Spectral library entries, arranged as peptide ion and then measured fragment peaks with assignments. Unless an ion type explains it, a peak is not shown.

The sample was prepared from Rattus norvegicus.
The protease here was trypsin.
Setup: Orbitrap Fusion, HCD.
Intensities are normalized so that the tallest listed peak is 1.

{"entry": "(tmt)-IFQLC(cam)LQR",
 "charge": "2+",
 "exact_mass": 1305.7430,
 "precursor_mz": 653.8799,
 "Mz": [120.0805, 133.0426, 175.1186, 230.1698, 286.1505, 315.2591, 343.2540, 490.3227, 618.3804, 731.4661],
 "rel_int": [0.04, 0.01, 0.04, 0.65, 0.01, 0.34, 1.00, 0.01, 0.03, 0.01],
 "label": ["F immonium", "C(cam) immonium", "y1", "whole tag", "y2-NH3", "a1", "b1", "b2", "b3", "b4"]}
How sure: 98%

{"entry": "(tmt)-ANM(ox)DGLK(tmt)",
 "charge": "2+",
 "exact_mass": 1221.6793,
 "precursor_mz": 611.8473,
 "Mz": [230.1699, 273.2122, 301.2072, 376.2762, 387.2557, 415.2504, 489.3597, 498.2878, 546.3817, 579.8481, 661.4089, 670.3362, 677.3136, 744.4458, 783.4202, 858.4886],
 "rel_int": [0.17, 0.05, 0.06, 0.09, 0.09, 0.05, 0.02, 0.02, 0.20, 1.00, 0.04, 0.03, 0.01, 0.03, 0.03, 0.05],
 "label": ["whole tag", "a1", "b1", "y1", "a2", "b2", "y2", "b3-CH4SO", "y3", "precursor-CH4SO 2+", "y4", "b5-CH4SO", "b4", "y5-CH4SO", "b6-CH4SO", "y6-CH4SO"]}
How sure: 99%